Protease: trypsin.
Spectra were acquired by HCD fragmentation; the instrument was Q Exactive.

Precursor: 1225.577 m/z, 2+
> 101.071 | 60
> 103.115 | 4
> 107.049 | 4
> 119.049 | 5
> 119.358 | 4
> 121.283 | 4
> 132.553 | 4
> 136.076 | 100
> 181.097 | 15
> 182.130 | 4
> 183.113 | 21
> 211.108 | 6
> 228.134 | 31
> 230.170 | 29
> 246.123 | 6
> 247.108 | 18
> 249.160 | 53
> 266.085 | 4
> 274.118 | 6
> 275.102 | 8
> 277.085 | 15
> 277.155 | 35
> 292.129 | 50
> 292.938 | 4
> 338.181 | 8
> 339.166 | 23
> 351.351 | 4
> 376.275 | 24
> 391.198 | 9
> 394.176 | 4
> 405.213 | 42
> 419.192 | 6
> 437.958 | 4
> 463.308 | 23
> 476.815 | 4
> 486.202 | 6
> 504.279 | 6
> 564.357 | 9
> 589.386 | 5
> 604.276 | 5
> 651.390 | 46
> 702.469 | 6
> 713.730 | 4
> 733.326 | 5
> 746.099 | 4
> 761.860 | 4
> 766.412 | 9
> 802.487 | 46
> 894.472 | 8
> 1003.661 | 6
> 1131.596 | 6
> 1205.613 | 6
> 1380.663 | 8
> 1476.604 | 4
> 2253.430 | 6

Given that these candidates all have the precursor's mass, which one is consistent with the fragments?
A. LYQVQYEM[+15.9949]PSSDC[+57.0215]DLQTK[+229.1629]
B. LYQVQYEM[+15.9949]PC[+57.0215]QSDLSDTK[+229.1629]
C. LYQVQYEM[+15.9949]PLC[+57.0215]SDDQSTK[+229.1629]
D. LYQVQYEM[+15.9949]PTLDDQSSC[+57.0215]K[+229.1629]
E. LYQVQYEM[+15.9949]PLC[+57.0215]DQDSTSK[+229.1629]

LYQVQYEM[+15.9949]PLC[+57.0215]DQDSTSK[+229.1629], candidate E. Ion types: b and y; matched: 4 for A, 4 for B, 5 for C, 4 for D and 9 for E.

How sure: probable
Alternative assignments: LYQVQYEMP[+15.9949]LC[+57.0215]DQDSTSK[+229.1629] - outside chance
Peak labels (first sequence):
mz,ion
376.275,y1+
463.308,y2+
564.357,y3+
651.390,y4+
766.412,y5+
894.472,y6+
277.155,b2+
405.213,b3+
504.279,b4+
249.160,a2+
228.134,int QV
277.085,int EM[+15.9949]
292.129,int YQ
391.198,int YQV
486.202,int PLC[+57.0215]D
101.071,imm(Q)
136.076,imm(Y)
230.170,tag ion